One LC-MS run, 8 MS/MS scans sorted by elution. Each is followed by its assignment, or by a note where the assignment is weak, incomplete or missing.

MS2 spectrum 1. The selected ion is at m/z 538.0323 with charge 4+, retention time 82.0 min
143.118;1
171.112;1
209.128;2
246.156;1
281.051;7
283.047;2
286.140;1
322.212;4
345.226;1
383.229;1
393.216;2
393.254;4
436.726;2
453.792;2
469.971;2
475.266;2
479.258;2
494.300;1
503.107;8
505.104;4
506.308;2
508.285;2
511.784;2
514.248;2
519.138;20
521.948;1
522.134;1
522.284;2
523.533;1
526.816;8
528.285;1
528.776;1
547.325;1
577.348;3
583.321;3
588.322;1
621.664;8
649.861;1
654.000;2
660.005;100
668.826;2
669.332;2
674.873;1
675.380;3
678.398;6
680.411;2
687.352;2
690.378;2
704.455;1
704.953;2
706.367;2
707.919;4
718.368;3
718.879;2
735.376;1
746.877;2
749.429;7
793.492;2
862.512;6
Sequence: GIDDLAQHYLSKEGIYAVR at M+1
Chance of being right: 0.99
Ion assignments: [(345.226, "y3 +AVR"), (508.285, "y4 +Y"), (678.398, "y6 +GI"), (511.784, "y9^2 +SKE"), (649.861, "y11^2 +YL"), (479.258, "y12^3 +H"), (521.948, "y13^3 +Q"), (583.321, "y15^3 +LA"), (621.664, "y16^3 +D"), (660.005, "y17^3 +D"), (171.112, "b2 +GI"), (286.140, "b3 +D"), (514.248, "b5 +DL"), (143.118, "a2"), (522.284, "y13^3 isotope")]

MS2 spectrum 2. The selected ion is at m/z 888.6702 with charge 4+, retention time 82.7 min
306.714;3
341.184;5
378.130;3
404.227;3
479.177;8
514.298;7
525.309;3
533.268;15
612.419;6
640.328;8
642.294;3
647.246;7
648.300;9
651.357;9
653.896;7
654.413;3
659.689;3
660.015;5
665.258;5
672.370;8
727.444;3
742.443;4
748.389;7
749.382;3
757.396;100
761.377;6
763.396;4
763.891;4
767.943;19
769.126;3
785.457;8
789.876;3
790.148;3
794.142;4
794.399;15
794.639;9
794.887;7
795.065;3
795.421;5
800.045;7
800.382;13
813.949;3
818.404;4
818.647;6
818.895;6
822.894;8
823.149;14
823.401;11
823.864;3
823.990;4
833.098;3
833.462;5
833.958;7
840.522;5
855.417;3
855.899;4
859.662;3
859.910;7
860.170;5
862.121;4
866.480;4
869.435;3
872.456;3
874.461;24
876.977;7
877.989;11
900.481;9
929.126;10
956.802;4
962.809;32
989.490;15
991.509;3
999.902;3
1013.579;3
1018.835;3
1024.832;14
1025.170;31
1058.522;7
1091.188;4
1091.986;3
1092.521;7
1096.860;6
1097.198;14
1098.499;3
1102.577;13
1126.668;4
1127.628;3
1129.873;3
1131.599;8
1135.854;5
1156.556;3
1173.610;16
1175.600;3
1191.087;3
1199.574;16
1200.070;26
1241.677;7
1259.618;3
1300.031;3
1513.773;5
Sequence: DFDTWTDSSDFKESHSMPMPQGAILDRPVLK at M+1
Chance of being right: 0.80
Alternative assignments: none of these - 0.20
Ion assignments: [(612.419, "y5"), (306.714, "y5^2"), (727.444, "y6 +D"), (840.522, "y7 +L"), (653.896, "y12^2"), (767.943, "y14^2 +PM"), (833.462, "y15^2 +M"), (876.977, "y16^2 +S"), (659.689, "y18^3 +SH"), (929.126, "y25^3"), (962.809, "y26^3 +T"), (1024.832, "y27^3 +W"), (1058.522, "y28^3 +T"), (794.142, "y28^4"), (1096.860, "y29^3 +D"), (822.894, "y29^4"), (859.662, "y30^4 +F"), (378.130, "b3 +DFD"), (479.177, "b4 +T"), (665.258, "b5 +W"), (647.246, "b5-H2O"), (999.902, "b17-H2O^2"), (794.399, "y28^4 isotope"), (823.149, "y29^4 isotope"), (823.401, "y29^4 2nd isotope"), (833.958, "y15^2 isotope"), (859.910, "y30^4 isotope"), (1025.170, "y27^3 isotope"), (1097.198, "y29^3 isotope")]

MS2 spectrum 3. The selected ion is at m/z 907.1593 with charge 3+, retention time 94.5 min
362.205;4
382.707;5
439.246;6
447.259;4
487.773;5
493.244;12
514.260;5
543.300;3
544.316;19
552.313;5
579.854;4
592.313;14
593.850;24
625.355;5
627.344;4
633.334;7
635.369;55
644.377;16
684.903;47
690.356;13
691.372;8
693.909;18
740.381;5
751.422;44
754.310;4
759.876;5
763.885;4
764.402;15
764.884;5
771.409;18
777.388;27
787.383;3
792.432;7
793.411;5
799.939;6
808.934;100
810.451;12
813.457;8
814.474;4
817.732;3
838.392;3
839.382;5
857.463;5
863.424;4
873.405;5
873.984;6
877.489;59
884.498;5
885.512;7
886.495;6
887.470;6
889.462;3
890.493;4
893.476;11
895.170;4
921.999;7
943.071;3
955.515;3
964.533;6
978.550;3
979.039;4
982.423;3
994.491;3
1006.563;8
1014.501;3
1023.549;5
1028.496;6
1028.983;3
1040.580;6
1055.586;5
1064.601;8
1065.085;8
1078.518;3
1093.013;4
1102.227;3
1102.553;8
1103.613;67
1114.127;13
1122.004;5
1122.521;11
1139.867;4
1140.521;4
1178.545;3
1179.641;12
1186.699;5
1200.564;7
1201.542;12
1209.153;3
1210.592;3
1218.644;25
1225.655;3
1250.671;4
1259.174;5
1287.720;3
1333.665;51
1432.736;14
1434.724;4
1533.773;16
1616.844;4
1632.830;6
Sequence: IRDEIHLPIVTVDN(+0.98)PLTTVVMGTGK
Chance of being right: 0.99
Ion assignments: [(362.205, "y4"), (493.244, "y5 +M"), (592.313, "y6 +V"), (691.372, "y7 +V"), (792.432, "y8 +T"), (893.476, "y9 +T"), (1006.563, "y10 +L"), (1103.613, "y11 +P"), (552.313, "y11^2"), (1218.644, "y12 +N(+0.98)"), (1333.665, "y13 +D"), (1432.736, "y14 +V"), (1533.773, "y15 +T"), (1632.830, "y16 +V"), (921.999, "y18^2 +PI"), (978.550, "y19^2 +L"), (1225.655, "y23^2"), (514.260, "b4"), (627.344, "b5 +I"), (764.402, "b6 +H"), (382.707, "b6^2"), (877.489, "b7 +L"), (439.246, "b7^2"), (487.773, "b8^2 +P"), (544.316, "b9^2 +I"), (1186.699, "b10 +V"), (593.850, "b10^2"), (1287.720, "b11 +T"), (644.377, "b11^2"), (693.909, "b12^2 +V"), (751.422, "b13^2 +D"), (1616.844, "b14 +N(+0.98)"), (808.934, "b14^2"), (857.463, "b15^2 +P"), (964.533, "b17^2 +LT"), (1064.601, "b19^2 +TV"), (1114.127, "b20^2 +V"), (1179.641, "b21^2 +M"), (543.300, "y11-H2O^2"), (635.369, "b11-H2O^2"), (684.903, "b12-H2O^2"), (799.939, "b14-H2O^2"), (955.515, "b17-H2O^2"), (1055.586, "b19-H2O^2"), (625.355, "internal-PIVTVD")]

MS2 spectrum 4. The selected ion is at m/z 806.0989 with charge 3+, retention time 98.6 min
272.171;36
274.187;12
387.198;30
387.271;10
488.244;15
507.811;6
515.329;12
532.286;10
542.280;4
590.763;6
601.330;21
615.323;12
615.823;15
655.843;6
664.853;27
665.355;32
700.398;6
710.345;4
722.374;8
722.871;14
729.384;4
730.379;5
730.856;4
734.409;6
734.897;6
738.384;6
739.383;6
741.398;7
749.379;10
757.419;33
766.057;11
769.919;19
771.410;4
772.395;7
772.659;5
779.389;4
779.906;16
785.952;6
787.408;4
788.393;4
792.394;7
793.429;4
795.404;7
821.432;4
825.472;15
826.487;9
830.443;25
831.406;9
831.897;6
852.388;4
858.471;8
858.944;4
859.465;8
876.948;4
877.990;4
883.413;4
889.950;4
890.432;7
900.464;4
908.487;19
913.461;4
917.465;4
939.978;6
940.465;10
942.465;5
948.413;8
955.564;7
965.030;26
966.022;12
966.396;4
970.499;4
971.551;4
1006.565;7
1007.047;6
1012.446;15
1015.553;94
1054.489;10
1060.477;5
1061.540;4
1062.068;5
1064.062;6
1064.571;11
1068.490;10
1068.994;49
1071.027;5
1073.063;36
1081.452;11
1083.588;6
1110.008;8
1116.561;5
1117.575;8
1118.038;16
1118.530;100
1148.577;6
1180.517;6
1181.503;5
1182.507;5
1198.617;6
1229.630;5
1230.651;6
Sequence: AKVYLASPEVAAACAITGVITDPR
Chance of being right: 0.75
Alternative assignments: none of these - 0.25
Ion assignments: [(272.171, "y2 +PR"), (387.198, "y3 +D"), (488.244, "y4 +T"), (601.330, "y5 +I"), (700.398, "y6 +V"), (757.419, "y7 +G"), (858.471, "y8 +T"), (971.551, "y9 +I"), (729.384, "y15^2"), (830.443, "b17^2"), (858.944, "b18^2 +G"), (908.487, "b19^2 +V"), (965.030, "b20^2 +I"), (1015.553, "b21^2 +T"), (1073.063, "b22^2 +D"), (1198.617, "y12-H2O"), (876.948, "y18-H2O^2"), (771.410, "b16-NH3^2"), (821.432, "b17-H2O^2"), (1007.047, "b21-NH3^2"), (1064.062, "b22-H2O^2"), (1064.571, "b22-H2O^2 isotope")]

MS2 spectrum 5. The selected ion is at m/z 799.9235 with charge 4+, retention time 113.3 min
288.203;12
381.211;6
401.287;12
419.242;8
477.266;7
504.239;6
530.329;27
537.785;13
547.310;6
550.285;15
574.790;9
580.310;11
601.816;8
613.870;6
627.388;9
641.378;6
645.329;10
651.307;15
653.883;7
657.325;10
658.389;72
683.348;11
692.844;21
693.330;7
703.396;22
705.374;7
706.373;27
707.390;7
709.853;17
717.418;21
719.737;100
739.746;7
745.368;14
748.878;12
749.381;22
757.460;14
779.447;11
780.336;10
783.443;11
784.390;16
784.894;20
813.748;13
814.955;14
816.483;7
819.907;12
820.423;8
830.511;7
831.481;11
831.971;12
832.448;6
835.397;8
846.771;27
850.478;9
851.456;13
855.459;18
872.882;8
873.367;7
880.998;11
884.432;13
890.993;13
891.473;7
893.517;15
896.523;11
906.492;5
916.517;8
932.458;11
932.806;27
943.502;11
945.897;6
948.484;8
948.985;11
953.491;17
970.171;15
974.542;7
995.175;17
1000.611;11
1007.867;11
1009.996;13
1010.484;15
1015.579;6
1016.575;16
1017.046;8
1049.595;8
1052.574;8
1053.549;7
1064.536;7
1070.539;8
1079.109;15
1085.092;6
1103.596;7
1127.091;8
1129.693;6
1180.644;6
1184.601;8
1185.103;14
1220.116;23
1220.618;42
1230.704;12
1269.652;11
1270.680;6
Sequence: VILYVHPDVEAEMAAEKPFLDAVQQ(+0.98)IIR at M+1
Chance of being right: 0.85
Alternative assignments: none of these - 0.15
Ion assignments: [(288.203, "y2 +IR"), (401.287, "y3 +I"), (530.329, "y4 +Q(+0.98)"), (658.389, "y5 +Q"), (757.460, "y6 +V"), (779.447, "y13^2"), (814.955, "y14^2 +A"), (850.478, "y15^2 +A"), (995.175, "y26^3"), (683.348, "b12^2"), (748.878, "b13^2 +M"), (784.390, "b14^2 +A"), (819.907, "b15^2 +A"), (884.432, "b16^2 +E"), (948.484, "b17^2 +K"), (1070.539, "b19^2 +PF"), (1127.091, "b20^2 +L"), (1184.601, "b21^2 +D"), (1220.116, "b22^2 +A"), (813.748, "b22^3"), (1269.652, "b23^2 +V"), (846.771, "b23^3"), (932.458, "b25^3 +QQ(+0.98)"), (970.171, "b26^3 +I"), (1007.867, "b27^3 +I"), (749.381, "b13^2 isotope"), (784.894, "b14^2 isotope"), (948.985, "b17^2 isotope"), (1185.103, "b21^2 isotope"), (1220.618, "b22^2 isotope")]

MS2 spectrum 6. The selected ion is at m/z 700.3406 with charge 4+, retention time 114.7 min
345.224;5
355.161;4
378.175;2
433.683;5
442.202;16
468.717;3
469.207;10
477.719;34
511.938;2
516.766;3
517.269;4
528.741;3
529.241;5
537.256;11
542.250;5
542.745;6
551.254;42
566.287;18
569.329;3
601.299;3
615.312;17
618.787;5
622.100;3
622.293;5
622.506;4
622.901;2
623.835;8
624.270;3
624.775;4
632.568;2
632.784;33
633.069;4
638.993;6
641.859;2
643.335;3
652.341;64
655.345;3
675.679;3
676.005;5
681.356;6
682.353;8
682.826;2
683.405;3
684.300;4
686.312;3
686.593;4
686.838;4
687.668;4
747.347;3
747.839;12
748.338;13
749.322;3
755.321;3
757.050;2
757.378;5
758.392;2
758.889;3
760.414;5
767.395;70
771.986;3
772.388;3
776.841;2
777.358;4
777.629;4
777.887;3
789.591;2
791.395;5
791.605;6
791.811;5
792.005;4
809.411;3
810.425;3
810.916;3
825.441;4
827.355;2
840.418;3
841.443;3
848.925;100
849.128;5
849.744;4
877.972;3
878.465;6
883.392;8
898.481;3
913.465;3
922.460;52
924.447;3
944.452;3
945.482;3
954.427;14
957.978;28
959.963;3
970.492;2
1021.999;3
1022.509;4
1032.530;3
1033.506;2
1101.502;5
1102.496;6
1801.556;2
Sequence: YDHLPEQAFYMVGTIEEAVEKAEK at M+1
Chance of being right: 0.90
Ion assignments: [(1032.530, "y9"), (516.766, "y9^2"), (623.835, "y11^2 +TI"), (652.341, "y12^2 +G"), (767.395, "y14^2 +MV"), (511.938, "y14^3"), (848.925, "y15^2 +Y"), (566.287, "y15^3"), (922.460, "y16^2 +F"), (615.312, "y16^3"), (957.978, "y17^2 +A"), (638.993, "y17^3"), (1021.999, "y18^2 +Q"), (757.050, "y20^3 +PE"), (840.418, "y22^3 +HL"), (529.241, "b4"), (378.175, "b6^2 +PE"), (883.392, "b7 +Q"), (442.202, "b7^2"), (954.427, "b8 +A"), (477.719, "b8^2"), (1101.502, "b9 +F"), (551.254, "b9^2"), (632.784, "b10^2 +Y"), (747.839, "b12^2 +MV"), (643.335, "y12-H2O^2"), (758.392, "y14-H2O^2"), (758.889, "y14-NH3^2"), (913.465, "y16-H2O^2"), (433.683, "b7-NH3^2"), (468.717, "b8-H2O^2"), (469.207, "b8-NH3^2"), (542.250, "b9-H2O^2"), (542.745, "b9-NH3^2"), (624.270, "b10-NH3^2"), (355.161, "internal-PEQ"), (517.269, "y9^2 isotope"), (624.775, "b10-NH3^2 isotope"), (748.338, "b12^2 isotope"), (757.378, "y20^3 isotope"), (1022.509, "y18^2 isotope"), (1102.496, "b9 isotope")]

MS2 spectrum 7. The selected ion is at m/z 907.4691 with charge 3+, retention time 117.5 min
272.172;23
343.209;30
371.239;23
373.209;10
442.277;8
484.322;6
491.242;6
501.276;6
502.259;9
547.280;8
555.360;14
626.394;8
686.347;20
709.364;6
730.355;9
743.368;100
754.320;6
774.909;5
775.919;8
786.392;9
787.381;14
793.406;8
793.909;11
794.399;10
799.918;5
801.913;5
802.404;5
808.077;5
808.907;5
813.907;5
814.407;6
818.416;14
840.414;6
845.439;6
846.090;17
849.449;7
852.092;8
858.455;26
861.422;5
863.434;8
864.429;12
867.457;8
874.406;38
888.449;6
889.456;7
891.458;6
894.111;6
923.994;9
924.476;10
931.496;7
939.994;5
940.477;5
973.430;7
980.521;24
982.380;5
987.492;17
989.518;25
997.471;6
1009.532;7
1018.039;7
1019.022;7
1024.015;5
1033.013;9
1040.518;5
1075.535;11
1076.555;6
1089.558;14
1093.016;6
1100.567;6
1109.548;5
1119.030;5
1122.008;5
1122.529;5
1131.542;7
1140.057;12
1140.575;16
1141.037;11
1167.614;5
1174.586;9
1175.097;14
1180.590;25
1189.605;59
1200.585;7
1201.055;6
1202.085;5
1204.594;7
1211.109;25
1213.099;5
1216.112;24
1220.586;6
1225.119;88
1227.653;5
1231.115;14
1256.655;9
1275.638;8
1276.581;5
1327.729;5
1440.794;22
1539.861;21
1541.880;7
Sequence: VSIPDYLEADRIFTILMGDQ(+0.98)VAPR
Chance of being right: 0.90
Ion assignments: [(272.172, "y2 +PR"), (343.209, "y3 +A"), (442.277, "y4 +V"), (686.347, "y6 +DQ(+0.98)"), (743.368, "y7 +G"), (874.406, "y8 +M"), (987.492, "y9 +L"), (1100.567, "y10 +I"), (1211.109, "y21^2"), (845.439, "y22^3 +I"), (867.457, "b15^2"), (923.994, "b16^2 +L"), (989.518, "b17^2 +M"), (1018.039, "b18^2 +G"), (1075.535, "b19^2 +D"), (1140.057, "b20^2 +Q(+0.98)"), (1189.605, "b21^2 +V"), (1225.119, "b22^2 +A"), (801.913, "b14-H2O^2"), (802.404, "b14-NH3^2"), (858.455, "b15-H2O^2"), (980.521, "b17-H2O^2"), (1180.590, "b21-H2O^2"), (1216.112, "b22-H2O^2")]

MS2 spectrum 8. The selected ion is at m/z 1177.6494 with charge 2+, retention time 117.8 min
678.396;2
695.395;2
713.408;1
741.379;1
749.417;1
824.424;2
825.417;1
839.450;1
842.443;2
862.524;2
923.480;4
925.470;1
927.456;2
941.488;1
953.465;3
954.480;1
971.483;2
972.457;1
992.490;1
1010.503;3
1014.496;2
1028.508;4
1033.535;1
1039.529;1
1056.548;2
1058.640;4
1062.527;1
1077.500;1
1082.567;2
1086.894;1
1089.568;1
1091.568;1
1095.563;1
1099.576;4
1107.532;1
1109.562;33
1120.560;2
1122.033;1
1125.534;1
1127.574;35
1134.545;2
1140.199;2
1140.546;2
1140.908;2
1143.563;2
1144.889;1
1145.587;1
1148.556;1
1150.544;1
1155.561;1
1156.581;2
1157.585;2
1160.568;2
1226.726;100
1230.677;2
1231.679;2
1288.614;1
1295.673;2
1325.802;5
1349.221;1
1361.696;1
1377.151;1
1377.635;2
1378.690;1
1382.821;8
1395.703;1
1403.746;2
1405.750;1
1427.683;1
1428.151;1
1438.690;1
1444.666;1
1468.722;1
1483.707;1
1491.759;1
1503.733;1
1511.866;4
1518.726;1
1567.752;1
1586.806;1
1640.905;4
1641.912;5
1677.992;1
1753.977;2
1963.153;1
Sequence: WTVAAAIEEGVPAPVLATALFAR at M+1
Chance of being right: 0.90
Ion assignments: [(678.396, "y6"), (862.524, "y8 +LA"), (1058.640, "y10 +PV"), (1226.726, "y12 +PA"), (1325.802, "y13 +V"), (1382.821, "y14 +G"), (1511.866, "y15 +E"), (1640.905, "y16 +E"), (1753.977, "y17 +I"), (713.408, "b7"), (842.443, "b8 +E"), (971.483, "b9 +E"), (1028.508, "b10 +G"), (1127.574, "b11 +V"), (1295.673, "b13 +PA"), (695.395, "b7-H2O"), (824.424, "b8-H2O"), (953.465, "b9-H2O"), (1010.503, "b10-H2O"), (1109.562, "b11-H2O"), (1099.576, "a11"), (1641.912, "y16 isotope")]

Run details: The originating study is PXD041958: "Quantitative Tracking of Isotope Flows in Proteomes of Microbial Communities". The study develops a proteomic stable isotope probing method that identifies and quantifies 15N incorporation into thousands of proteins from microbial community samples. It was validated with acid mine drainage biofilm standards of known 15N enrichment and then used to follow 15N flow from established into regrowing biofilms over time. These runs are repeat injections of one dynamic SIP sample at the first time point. Sample conditions: organism: acid mine drainage microbial community; material: biofilm; time: time point 0; setting: laboratory bioreactor, 40 °C, aerobic. enzyme=trypsin. MS instrument: LTQ Orbitrap Velos | fragmentation: CID.